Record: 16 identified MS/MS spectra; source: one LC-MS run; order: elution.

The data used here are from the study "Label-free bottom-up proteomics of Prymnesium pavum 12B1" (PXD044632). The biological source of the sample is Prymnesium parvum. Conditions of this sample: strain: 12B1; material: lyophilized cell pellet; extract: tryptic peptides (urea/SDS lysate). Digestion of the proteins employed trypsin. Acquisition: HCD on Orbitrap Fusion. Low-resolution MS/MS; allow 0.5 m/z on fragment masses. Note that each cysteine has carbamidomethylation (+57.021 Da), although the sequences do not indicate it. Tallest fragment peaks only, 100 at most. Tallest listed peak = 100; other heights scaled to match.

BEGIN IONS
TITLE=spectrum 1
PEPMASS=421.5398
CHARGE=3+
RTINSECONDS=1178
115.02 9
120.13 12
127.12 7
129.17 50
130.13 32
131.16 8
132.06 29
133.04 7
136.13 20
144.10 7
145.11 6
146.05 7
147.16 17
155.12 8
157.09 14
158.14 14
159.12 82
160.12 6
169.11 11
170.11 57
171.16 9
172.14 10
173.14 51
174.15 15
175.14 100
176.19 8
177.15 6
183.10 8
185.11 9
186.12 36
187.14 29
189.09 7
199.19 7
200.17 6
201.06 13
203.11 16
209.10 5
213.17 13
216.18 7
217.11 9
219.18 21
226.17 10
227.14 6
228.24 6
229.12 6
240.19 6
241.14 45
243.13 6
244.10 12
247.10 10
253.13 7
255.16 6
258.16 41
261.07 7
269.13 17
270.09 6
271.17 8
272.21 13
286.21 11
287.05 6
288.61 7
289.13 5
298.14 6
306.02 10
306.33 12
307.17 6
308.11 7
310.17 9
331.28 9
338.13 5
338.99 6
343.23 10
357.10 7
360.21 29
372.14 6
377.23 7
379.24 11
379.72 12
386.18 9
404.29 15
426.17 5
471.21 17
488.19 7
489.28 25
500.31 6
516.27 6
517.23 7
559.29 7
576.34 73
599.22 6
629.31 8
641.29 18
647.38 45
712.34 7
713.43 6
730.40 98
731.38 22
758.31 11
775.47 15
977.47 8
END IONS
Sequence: WVSDQASEGKR (confidence 99%)
Backbone bonds with an ion: 7 of 10
Peak labels: 157.09 [y1-H2O], 159.12 [imm. W], 175.14 [y1], 258.16 [a2], 286.21 [b2], 288.61 [y5++], 343.23 [y3-NH3], 360.21 [y3], 488.19 [b4], 489.28 [y4], 559.29 [y5-NH3], 576.34 [y5], 599.22 [b5-NH3], 629.31 [y6-H2O], 647.38 [y6], 775.47 [y7], 977.47 [y9]

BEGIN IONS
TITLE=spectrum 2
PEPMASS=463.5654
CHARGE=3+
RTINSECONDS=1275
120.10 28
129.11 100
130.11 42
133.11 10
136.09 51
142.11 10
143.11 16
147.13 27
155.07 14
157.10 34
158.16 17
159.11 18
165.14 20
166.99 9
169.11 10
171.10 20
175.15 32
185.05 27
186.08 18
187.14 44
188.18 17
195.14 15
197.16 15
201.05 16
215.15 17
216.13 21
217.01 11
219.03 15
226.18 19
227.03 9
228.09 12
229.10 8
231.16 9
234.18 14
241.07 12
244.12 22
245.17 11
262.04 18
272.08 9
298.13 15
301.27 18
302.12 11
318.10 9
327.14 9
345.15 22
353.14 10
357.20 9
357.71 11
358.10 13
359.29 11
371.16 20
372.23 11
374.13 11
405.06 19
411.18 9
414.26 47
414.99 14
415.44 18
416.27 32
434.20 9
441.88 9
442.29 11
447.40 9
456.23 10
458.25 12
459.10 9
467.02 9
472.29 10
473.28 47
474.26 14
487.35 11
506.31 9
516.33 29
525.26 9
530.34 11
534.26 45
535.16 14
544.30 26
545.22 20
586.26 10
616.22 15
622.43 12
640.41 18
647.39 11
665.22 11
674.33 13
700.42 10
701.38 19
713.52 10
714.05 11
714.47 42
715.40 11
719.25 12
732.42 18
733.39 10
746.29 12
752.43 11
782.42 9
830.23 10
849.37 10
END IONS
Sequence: EERMGAELGGALR (confidence 90%)
Backbone bonds with an ion: 4 of 12
Peak labels: 157.10 [y1-H2O], 175.15 [y1], 416.27 [y4], 473.28 [y5], 474.26 [y5 iso1], 487.35 [b9++], 586.26 [y6 or b5-NH3], 674.33 [b6]

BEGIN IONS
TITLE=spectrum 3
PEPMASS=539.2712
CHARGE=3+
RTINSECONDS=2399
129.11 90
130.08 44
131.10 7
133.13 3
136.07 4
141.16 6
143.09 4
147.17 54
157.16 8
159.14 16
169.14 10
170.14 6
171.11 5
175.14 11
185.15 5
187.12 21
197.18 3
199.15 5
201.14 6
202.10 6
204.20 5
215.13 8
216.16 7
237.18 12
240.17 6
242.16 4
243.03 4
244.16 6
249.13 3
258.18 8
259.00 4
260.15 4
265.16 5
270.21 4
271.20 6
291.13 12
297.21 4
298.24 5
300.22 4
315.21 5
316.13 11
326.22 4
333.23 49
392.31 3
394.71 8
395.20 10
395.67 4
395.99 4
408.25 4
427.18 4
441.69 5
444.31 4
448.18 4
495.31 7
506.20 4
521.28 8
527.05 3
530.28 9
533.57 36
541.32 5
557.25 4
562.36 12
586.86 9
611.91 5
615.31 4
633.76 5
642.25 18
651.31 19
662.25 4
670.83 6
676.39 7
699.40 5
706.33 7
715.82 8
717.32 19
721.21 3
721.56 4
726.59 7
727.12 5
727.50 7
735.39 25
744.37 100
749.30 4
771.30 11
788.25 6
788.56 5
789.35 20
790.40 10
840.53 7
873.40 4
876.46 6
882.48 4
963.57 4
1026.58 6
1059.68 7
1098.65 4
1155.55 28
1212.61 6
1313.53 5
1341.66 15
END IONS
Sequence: KGEELWRPTADGEK (confidence 99%)
Backbone bonds with an ion: 10 of 13
Peak labels: 129.11 [y1-H2O], 147.17 [y1], 159.14 [imm. W], 169.14 [b2-NH3], 258.18 [y2-H2O], 297.21 [b3-H2O], 316.13 [y3-NH3], 333.23 [y3], 427.18 [b4-NH3], 444.31 [b4], 448.18 [y4], 530.28 [y9++], 533.57 [parent-H2O+++], 557.25 [b5], 586.86 [y10++], 642.25 [b11++ or y11-H2O++], 651.31 [y11++], 670.83 [b12++], 717.32 [y7], 735.39 [b13++ or y13-H2O++], 744.37 [y13++], 873.40 [y8], 1059.68 [y9], 1155.55 [y10-NH3]

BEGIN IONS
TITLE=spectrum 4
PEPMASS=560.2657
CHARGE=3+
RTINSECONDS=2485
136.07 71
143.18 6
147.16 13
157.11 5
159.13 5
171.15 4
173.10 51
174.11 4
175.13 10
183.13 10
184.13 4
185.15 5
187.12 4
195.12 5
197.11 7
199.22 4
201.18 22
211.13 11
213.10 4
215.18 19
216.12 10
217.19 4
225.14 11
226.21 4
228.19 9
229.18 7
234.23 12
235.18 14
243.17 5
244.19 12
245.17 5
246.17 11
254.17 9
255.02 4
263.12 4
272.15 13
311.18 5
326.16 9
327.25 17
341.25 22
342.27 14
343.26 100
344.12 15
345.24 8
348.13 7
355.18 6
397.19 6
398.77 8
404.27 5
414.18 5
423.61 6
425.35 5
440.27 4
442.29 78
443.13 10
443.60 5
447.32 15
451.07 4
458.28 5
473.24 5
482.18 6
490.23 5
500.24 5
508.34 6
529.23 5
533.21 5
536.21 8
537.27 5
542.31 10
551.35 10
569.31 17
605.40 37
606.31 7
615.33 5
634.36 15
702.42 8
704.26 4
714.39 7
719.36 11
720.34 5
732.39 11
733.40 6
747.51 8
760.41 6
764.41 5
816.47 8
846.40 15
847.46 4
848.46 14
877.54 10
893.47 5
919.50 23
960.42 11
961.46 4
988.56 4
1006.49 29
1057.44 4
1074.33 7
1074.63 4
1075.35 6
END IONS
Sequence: SLSHGSYNNNYVARP (confidence 99%)
Backbone bonds with an ion: 10 of 14
Peak labels: 136.07 [imm. Y], 173.10 [a2], 183.13 [b2-H2O], 201.18 [b2], 254.17 [y2-H2O], 272.15 [y2], 343.26 [y3], 442.29 [y4], 443.13 [y4 iso1], 482.18 [b5], 551.35 [b6-H2O], 569.31 [b6], 605.40 [y5], 606.31 [y5 iso1], 702.42 [y6-NH3], 714.39 [b7-H2O], 719.36 [y6], 720.34 [y6 iso1], 732.39 [b7], 733.40 [b7 iso1], 846.40 [b8], 847.46 [b8 iso1], 960.42 [b9], 961.46 [b9 iso1], 1074.63 [b10]

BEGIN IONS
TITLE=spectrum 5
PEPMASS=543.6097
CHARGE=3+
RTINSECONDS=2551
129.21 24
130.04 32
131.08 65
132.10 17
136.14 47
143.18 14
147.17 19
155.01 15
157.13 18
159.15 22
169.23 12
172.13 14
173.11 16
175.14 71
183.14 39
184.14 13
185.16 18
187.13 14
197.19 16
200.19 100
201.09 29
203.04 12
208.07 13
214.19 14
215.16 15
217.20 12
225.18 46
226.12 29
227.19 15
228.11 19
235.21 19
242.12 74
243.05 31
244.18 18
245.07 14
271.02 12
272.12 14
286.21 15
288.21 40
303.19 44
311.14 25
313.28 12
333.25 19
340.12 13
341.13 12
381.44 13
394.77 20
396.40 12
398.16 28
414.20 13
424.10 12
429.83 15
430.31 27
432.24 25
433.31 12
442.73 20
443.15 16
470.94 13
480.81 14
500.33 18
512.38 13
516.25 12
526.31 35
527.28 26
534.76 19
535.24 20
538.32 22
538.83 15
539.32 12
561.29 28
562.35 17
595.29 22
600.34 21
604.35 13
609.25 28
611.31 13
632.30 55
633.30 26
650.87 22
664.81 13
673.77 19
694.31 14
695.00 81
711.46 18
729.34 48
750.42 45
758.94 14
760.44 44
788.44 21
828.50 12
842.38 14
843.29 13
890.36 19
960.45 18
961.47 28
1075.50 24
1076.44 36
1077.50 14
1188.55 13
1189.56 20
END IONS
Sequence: LQAQLDAEKAEEQR (confidence 99%)
Backbone bonds with an ion: 11 of 13
Peak labels: 157.13 [y1-H2O or b3++], 175.14 [y1], 214.19 [a2], 225.18 [b2-NH3], 242.12 [b2], 286.21 [y2-NH3], 303.19 [y2], 313.28 [b3], 414.20 [y3-H2O], 432.24 [y3], 480.81 [y8++], 534.76 [b10++], 538.32 [y9++], 561.29 [y4], 595.29 [y10++], 632.30 [y5], 633.30 [y5 iso1], 694.31 [y12++], 760.44 [y6], 960.45 [y8], 1075.50 [y9], 1188.55 [y10]

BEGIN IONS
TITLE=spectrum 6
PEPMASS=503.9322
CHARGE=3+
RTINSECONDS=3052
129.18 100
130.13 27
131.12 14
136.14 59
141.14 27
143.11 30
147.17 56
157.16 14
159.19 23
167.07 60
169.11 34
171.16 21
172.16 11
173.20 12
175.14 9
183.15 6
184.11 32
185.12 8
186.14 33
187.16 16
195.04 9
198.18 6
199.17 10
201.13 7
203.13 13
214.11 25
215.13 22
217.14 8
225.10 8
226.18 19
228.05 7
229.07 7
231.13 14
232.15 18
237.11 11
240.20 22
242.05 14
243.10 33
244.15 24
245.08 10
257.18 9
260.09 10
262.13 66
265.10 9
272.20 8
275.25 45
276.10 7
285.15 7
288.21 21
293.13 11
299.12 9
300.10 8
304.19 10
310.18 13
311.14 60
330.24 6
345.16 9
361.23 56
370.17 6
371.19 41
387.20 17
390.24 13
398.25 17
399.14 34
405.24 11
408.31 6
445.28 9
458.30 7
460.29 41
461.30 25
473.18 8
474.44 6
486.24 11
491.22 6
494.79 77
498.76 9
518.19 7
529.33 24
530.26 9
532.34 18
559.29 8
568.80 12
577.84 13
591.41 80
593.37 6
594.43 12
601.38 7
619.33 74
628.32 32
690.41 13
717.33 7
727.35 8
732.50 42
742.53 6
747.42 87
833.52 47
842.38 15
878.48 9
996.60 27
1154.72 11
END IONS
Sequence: ANGLGTYTLSAADKK (confidence 99%)
Backbone bonds with an ion: 12 of 14
Peak labels: 129.18 [y1-H2O], 136.14 [imm. Y], 147.17 [y1], 169.11 [b2-NH3], 186.14 [b2], 225.10 [b3-H2O], 243.10 [b3], 275.25 [y2], 310.18 [y6++], 330.24 [b7-H2O++], 390.24 [y3], 408.31 [y8-H2O++], 461.30 [y4], 498.76 [y9++], 532.34 [y5], 577.84 [y11++], 601.38 [y6-H2O], 619.33 [y6], 732.50 [y7], 833.52 [y8], 996.60 [y9], 1154.72 [y11]

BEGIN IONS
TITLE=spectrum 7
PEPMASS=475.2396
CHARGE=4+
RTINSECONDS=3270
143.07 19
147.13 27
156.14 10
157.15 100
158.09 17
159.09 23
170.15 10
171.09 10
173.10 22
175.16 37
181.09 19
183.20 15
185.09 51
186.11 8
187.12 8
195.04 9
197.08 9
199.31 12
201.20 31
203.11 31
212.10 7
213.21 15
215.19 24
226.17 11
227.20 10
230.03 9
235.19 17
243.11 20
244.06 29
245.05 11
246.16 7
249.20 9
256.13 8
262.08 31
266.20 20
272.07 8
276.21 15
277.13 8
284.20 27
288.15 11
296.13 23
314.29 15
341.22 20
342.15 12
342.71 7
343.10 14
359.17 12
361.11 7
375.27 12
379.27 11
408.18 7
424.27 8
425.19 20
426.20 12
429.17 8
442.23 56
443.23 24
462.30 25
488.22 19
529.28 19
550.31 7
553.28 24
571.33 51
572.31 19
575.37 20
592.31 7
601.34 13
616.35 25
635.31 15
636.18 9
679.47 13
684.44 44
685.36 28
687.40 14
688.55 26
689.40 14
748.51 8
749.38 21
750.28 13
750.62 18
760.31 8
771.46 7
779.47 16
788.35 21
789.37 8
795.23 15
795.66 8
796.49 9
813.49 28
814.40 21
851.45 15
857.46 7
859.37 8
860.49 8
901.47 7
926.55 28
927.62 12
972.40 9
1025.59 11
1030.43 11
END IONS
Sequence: LASDNEDKVLEIETGHK (confidence 99%)
Backbone bonds with an ion: 10 of 16
Peak labels: 147.13 [y1], 157.15 [a2], 185.09 [b2], 266.20 [y2-H2O], 284.20 [y2], 341.22 [y3], 424.27 [y4-H2O], 442.23 [y4], 553.28 [y5-H2O], 571.33 [y5], 572.31 [y5 iso1], 684.44 [y6], 779.47 [b14++], 813.49 [y7], 857.46 [y15++], 926.55 [y8], 927.62 [y8 iso1], 972.40 [b9], 1025.59 [y9]

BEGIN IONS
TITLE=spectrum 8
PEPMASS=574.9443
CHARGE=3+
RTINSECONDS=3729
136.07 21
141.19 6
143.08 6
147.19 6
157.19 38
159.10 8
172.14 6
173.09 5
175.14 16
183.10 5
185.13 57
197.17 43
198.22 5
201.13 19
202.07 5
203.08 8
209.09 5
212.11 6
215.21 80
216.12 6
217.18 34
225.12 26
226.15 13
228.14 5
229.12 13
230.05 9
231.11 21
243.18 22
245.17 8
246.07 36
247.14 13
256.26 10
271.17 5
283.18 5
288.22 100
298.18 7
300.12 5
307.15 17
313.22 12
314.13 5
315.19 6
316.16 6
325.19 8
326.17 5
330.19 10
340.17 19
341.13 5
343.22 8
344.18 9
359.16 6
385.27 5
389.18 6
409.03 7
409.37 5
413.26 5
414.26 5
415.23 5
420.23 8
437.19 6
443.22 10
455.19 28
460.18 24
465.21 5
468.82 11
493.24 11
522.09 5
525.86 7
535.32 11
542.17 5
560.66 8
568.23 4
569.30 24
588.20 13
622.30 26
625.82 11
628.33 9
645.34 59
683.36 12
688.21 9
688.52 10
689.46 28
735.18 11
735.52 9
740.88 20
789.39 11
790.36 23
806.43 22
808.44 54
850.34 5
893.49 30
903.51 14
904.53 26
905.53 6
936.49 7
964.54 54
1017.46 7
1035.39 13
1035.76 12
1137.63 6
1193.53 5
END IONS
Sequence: ELDDLSNKYGQGDLR (confidence 99%)
Backbone bonds with an ion: 12 of 14
Peak labels: 136.07 [imm. Y], 157.19 [y1-H2O], 175.14 [y1], 215.21 [a2], 225.12 [b2-H2O], 243.18 [b2], 271.17 [y2-NH3], 288.22 [y2], 330.19 [a3], 340.17 [b3-H2O], 443.22 [y4-NH3], 455.19 [b4-H2O], 460.18 [y4], 468.82 [y8++], 525.86 [y9++], 588.20 [y5], 625.82 [y11++], 628.33 [y6-NH3], 645.34 [y6], 683.36 [y12++], 740.88 [y13++], 790.36 [y7-H2O], 808.44 [y7], 936.49 [y8], 1137.63 [y10]

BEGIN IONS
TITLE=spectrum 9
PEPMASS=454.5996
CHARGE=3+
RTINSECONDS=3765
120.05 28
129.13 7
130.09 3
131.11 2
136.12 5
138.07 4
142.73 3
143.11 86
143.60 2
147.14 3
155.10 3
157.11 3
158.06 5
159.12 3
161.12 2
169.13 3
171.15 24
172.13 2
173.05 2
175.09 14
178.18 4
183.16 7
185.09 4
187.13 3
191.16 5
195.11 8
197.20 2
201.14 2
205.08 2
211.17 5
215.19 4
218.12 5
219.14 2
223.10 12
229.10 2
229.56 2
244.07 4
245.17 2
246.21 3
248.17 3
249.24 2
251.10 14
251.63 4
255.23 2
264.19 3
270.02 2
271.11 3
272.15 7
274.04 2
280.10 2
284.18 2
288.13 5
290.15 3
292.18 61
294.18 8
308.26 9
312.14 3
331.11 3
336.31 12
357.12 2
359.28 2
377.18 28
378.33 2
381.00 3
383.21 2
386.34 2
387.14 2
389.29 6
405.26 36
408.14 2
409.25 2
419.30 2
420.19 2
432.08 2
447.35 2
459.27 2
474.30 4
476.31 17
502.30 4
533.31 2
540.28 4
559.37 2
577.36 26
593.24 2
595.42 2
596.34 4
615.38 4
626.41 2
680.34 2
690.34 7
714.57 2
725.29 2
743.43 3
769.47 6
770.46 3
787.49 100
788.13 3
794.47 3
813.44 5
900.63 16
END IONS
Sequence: AVPGHLPLTSTLR (confidence 99%)
Backbone bonds with an ion: 7 of 12
Peak labels: 143.11 [a2], 171.15 [b2], 175.09 [y1], 389.29 [y3], 476.31 [y4], 577.36 [y5], 596.34 [y11++], 787.49 [y7], 900.63 [y8]

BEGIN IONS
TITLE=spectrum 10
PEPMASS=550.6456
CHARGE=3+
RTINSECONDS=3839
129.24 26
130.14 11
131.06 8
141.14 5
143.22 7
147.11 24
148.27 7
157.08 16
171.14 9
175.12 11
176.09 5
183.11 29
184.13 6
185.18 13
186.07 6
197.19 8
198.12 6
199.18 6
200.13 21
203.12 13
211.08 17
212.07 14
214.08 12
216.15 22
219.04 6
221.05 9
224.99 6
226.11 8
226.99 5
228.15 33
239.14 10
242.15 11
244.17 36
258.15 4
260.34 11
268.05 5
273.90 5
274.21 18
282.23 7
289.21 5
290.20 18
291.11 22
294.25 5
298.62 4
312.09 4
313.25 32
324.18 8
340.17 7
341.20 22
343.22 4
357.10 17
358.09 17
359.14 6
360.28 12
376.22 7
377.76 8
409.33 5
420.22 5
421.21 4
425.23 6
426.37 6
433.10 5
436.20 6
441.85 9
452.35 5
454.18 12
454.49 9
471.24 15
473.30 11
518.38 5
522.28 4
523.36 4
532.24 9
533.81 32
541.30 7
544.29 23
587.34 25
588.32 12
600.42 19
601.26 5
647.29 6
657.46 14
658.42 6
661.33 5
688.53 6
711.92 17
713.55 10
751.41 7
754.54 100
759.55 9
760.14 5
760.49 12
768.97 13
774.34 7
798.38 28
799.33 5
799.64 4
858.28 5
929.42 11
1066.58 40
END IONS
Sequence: LNENLPSKPLALANR (confidence 99%)
Backbone bonds with an ion: 14 of 14
Peak labels: 157.08 [y1-H2O], 175.12 [y1], 200.13 [a2], 211.08 [b2-NH3], 228.15 [b2], 289.21 [y2], 324.18 [y9+++], 340.17 [b3-NH3], 357.10 [b3], 360.28 [y3], 377.76 [y7++], 441.85 [y8++], 454.18 [b4-NH3], 471.24 [b4], 473.30 [y4], 533.81 [y10++], 544.29 [y5], 657.46 [y6], 658.42 [y6 iso1], 711.92 [y13++], 754.54 [y7], 768.97 [y14++], 1066.58 [y10]

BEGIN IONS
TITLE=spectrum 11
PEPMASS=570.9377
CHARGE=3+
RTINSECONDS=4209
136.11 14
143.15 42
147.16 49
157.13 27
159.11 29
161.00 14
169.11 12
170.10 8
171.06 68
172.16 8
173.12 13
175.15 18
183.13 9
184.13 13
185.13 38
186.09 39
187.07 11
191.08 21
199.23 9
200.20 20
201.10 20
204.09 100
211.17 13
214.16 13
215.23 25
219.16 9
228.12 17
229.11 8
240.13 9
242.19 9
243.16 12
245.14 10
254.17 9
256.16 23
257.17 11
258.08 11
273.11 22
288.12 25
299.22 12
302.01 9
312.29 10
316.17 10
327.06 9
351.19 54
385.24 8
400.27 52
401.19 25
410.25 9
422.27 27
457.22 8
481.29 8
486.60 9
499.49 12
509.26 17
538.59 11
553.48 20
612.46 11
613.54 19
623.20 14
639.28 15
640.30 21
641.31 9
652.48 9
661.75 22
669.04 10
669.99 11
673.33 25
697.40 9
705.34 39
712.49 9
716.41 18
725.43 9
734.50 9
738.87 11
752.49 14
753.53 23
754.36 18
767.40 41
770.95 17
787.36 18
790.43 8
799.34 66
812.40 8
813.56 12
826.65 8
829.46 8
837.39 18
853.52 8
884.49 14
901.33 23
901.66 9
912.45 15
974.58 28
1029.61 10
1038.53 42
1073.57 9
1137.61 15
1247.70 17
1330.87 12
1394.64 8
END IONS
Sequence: LGMSGQVHNAM(+15.99)FAFGK (confidence 99%)
Backbone bonds with an ion: 13 of 15
Peak labels: 143.15 [a2], 147.16 [y1], 171.06 [b2], 186.09 [y2-H2O], 204.09 [y2], 351.19 [y3], 422.27 [y4], 661.75 [y12++], 673.33 [b7], 705.34 [y13++], 716.41 [y6], 770.95 [y14++], 787.36 [y7], 799.34 [y15++], 901.33 [y8], 1038.53 [y9], 1137.61 [y10]

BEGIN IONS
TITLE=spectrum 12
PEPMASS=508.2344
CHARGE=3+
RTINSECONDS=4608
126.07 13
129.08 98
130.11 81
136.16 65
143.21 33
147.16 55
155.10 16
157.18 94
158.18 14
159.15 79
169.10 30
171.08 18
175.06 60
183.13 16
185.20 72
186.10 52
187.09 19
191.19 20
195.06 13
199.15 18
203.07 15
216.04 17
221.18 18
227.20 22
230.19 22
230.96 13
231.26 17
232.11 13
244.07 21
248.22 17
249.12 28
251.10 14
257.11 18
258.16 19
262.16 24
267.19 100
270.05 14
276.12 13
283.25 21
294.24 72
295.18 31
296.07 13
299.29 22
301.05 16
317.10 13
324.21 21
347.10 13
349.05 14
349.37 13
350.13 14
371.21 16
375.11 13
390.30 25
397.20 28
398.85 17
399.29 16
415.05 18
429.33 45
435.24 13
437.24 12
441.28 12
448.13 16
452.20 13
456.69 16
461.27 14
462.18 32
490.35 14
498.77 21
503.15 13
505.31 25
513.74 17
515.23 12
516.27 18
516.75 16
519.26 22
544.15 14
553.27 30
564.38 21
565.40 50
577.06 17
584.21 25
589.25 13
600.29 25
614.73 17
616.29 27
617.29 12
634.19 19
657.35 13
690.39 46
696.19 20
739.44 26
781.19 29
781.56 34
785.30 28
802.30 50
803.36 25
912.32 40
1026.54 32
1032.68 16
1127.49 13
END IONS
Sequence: FFTTNMFEDKSR (confidence 99%)
Backbone bonds with an ion: 10 of 11
Peak labels: 157.18 [y1-H2O], 175.06 [y1], 262.16 [y2], 267.19 [a2], 390.30 [y3], 456.69 [y7++], 505.31 [y4], 513.74 [y8++], 564.38 [y9++], 614.73 [y10++], 616.29 [y5-H2O], 617.29 [y5-H2O iso1], 634.19 [y5], 781.56 [y6], 912.32 [y7], 1026.54 [y8], 1127.49 [y9]

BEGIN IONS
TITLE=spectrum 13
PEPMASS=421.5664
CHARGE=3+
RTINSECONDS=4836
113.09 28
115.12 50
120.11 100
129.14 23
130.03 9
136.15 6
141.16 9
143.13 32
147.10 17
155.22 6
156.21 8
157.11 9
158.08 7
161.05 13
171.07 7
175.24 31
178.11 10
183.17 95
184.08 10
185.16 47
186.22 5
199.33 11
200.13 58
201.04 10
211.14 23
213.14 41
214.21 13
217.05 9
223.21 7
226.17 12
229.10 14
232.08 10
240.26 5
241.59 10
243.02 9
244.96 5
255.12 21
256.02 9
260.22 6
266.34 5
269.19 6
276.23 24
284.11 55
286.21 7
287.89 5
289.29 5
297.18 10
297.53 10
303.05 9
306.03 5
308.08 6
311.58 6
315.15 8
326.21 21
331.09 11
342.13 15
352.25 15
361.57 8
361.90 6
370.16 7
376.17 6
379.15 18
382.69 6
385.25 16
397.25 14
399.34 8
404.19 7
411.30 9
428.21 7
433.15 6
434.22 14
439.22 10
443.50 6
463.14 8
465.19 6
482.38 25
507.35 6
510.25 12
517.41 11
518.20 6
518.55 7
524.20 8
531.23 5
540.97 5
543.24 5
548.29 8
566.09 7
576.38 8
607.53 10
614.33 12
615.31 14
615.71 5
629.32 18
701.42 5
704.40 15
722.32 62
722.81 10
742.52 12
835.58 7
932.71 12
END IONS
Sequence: AAGMPLPDLLHK (confidence 99%)
Backbone bonds with an ion: 9 of 11
Peak labels: 115.12 [a2], 143.13 [b2], 147.10 [y1], 199.33 [y3++], 200.13 [b3], 284.11 [y2], 331.09 [b4], 361.90 [y6++], 397.25 [y3], 428.21 [b5], 434.22 [b9++], 510.25 [y4], 722.32 [y6], 835.58 [y7]

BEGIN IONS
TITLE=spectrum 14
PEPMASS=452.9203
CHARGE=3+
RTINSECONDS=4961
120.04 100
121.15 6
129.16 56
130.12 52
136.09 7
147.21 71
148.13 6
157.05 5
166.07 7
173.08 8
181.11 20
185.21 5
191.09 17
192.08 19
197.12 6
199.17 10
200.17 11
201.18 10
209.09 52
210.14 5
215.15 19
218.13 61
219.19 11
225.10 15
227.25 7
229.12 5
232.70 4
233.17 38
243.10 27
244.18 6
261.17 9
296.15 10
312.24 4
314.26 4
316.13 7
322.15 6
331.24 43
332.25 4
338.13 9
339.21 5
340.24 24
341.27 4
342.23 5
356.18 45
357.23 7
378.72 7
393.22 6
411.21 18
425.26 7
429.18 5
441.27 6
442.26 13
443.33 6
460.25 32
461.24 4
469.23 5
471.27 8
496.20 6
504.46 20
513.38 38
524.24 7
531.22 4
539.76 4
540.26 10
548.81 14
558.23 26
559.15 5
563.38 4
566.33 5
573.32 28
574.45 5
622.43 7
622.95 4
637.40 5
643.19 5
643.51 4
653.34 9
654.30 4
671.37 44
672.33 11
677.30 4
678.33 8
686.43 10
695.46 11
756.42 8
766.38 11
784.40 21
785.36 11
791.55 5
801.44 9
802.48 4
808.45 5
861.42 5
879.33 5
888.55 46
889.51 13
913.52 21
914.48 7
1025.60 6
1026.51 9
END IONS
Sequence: LFAHSDILELAK (confidence 99%)
Backbone bonds with an ion: 11 of 11
Peak labels: 120.04 [imm. F], 129.16 [y1-H2O], 147.21 [y1], 200.17 [y2-H2O], 218.13 [y2], 233.17 [a2], 243.10 [b2-H2O], 261.17 [b2], 331.24 [y3], 442.26 [y4-H2O], 460.25 [y4], 461.24 [y4 iso1], 469.23 [b4], 513.38 [y9++], 548.81 [y10++], 573.32 [y5], 574.45 [y5 iso1], 622.43 [y11++], 653.34 [b6-H2O], 654.30 [b6-H2O iso1], 671.37 [b6], 672.33 [b6 iso1], 686.43 [y6], 766.38 [b7-H2O], 784.40 [b7], 785.36 [b7 iso1], 801.44 [y7], 802.48 [y7 iso1], 888.55 [y8], 889.51 [y8 iso1], 1025.60 [y9], 1026.51 [b9]

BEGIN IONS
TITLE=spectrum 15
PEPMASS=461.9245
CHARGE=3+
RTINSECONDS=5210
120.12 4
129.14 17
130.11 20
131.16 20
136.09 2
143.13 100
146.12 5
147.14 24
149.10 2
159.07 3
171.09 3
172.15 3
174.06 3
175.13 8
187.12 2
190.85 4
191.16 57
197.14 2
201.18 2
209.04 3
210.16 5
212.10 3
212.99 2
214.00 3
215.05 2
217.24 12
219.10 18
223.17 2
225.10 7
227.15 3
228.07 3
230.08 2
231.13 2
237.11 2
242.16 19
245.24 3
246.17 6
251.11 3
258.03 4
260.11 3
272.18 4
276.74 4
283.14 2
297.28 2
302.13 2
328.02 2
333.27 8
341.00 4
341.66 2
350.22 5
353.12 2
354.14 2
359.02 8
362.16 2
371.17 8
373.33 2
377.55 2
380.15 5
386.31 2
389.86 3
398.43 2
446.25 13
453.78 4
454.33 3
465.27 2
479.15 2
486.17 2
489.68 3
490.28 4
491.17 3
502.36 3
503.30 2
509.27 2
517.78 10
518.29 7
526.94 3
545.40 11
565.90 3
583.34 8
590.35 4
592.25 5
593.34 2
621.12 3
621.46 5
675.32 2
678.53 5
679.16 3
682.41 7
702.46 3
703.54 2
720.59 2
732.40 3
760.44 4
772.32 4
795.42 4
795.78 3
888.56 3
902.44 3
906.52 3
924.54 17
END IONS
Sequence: SMLQELHVLSVK (confidence 99%)
Backbone bonds with an ion: 9 of 11
Peak labels: 129.14 [y1-H2O], 130.11 [y1-NH3], 147.14 [y1], 191.16 [a2], 219.10 [b2], 246.17 [y2], 333.27 [y3], 446.25 [y4], 545.40 [y5], 583.34 [y10++], 682.41 [y6], 795.42 [y7], 924.54 [y8]

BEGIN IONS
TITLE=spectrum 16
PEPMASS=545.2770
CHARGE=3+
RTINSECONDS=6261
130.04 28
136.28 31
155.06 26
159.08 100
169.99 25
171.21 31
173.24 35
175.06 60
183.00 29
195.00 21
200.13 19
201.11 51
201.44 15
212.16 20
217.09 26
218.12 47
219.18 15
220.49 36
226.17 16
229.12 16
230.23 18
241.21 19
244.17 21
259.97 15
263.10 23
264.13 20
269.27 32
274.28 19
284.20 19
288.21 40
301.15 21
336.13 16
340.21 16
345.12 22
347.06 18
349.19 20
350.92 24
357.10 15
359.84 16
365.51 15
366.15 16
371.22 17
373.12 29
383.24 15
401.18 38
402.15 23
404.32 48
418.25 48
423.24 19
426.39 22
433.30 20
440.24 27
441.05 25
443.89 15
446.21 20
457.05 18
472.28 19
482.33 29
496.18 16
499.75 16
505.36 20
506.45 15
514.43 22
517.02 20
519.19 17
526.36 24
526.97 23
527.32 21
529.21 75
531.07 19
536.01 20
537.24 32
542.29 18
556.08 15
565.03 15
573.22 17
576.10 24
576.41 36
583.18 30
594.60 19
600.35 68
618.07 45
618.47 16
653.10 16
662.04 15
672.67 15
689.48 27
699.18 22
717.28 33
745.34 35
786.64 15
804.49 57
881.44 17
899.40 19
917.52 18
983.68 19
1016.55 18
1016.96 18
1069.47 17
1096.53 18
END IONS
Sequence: EAAM(+15.99)QAVIDLATWAK (confidence 99%)
Backbone bonds with an ion: 9 of 14
Peak labels: 159.08 [imm. W], 173.24 [a2], 200.13 [y2-H2O], 201.11 [b2], 218.12 [y2], 244.17 [a3], 401.18 [b4-H2O], 404.32 [y3], 505.36 [y4], 576.41 [y5], 689.48 [y6], 717.28 [b7 or y13++], 804.49 [y7], 917.52 [y8], 1016.55 [y9]